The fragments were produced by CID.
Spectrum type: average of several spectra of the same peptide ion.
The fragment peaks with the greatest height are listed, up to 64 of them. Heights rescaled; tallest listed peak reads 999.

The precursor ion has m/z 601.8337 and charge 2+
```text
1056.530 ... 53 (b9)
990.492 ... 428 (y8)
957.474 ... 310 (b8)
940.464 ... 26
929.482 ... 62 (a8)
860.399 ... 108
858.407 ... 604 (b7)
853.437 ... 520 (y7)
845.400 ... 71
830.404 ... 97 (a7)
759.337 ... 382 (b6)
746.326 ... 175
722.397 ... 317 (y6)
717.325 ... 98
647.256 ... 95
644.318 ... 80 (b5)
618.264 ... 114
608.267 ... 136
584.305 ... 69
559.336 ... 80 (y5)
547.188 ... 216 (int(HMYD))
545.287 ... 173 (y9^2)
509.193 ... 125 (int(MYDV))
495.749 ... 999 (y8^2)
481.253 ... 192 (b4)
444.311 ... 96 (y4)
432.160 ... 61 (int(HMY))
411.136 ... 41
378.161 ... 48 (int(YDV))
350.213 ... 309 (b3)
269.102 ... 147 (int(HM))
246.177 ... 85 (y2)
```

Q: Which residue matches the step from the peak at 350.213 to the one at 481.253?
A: A gap of 131.040 fits methionine (M), residue mass 131.040.

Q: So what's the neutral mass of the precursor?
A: 1201.653 Da, which is the difference m/z − 1.00728 multiplied by 2.

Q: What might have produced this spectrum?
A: LVHMYDVVVK (confidence 99%)

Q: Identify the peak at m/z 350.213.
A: Peak at m/z 350.213, assigned b3: the first 3 residues (LVH), charge 1+.

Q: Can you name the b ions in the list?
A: b3, b4, b5, b6, b7, b8 and b9.

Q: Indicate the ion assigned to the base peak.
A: mz=495.749; ion=y8^2; description=the last 8 residues (HMYDVVVK), charge 2+

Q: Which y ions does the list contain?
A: y2, y4, y5, y6, y7, y8 and y9.